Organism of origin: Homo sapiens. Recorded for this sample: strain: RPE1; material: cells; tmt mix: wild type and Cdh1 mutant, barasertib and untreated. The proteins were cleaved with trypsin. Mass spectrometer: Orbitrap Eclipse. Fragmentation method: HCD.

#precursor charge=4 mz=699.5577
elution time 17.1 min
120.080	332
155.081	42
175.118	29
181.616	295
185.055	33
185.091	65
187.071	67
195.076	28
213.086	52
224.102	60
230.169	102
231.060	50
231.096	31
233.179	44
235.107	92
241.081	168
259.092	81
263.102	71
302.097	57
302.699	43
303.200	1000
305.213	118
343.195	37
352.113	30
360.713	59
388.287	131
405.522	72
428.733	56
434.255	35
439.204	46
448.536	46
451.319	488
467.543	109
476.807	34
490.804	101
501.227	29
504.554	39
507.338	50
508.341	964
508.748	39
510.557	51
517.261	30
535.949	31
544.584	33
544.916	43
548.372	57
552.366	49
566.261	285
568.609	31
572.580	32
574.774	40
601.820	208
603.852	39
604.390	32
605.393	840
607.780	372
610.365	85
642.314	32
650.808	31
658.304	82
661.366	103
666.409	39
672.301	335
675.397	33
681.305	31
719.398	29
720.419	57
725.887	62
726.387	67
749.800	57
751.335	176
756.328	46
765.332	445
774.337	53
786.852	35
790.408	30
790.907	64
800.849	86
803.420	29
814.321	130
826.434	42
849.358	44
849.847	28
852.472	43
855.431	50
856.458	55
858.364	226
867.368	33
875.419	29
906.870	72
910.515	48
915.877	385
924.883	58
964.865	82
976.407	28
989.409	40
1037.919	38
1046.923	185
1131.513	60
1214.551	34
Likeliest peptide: [+304.2071]-EREHC[+57.0215]DT[+79.9663]EGEADDFDPGK[+304.2071] - firm, 99%
Molecular formula: C100[13C]14H174N27[15N]4O46PS; Calculated monoisotopic mass: 2794.2039 Da; Bond coverage: 13 of 17; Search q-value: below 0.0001; From protein: Bromodomain-containing protein 9 (BRD9, Q9H8M2); Order taken from the database: R2-E3, T7-G9
What each peak is: 303.200 [y3(2+)] | 508.341 [y2] | 605.393 [y3] | 451.319 [y1] | 765.332 [b10-H3PO4(2+)] | 915.877 [b13-H3PO4(2+)] | 607.780 [b7-H3PO4(2+)] | 672.301 [b8-H3PO4(2+)] | 120.080 [imm(F)] | 566.261 [b6(2+)] | 858.364 [b12-H3PO4(2+)] | 1046.923 [b15-H3PO4(2+)] | 814.321 [b10(2+)] | 305.213 [tag ion] | 235.107 [DF-CO internal] | 800.849 [b11-H3PO4(2+)] | 964.865 [b13(2+)] | 263.102 [DF internal] | 187.071 [EG internal] | 185.091 [DP-CO internal] | 1131.513 [b6] | 360.713 [y4(2+)] | 749.800 [b9(2+)] | 720.419 [y4] | 302.097 [ADD internal] | 428.733 [b4(2+)] | 856.458 [b4] | 213.086 [DP internal] | 231.060 [DD internal] | 155.081 [PG internal] | 989.409 [b14-H3PO4(2+)] | 508.748 [b5(2+)] | 434.255 [b1] | 1214.551 [b7-H3PO4] | 719.398 [b3] | 849.847 [b11(2+)]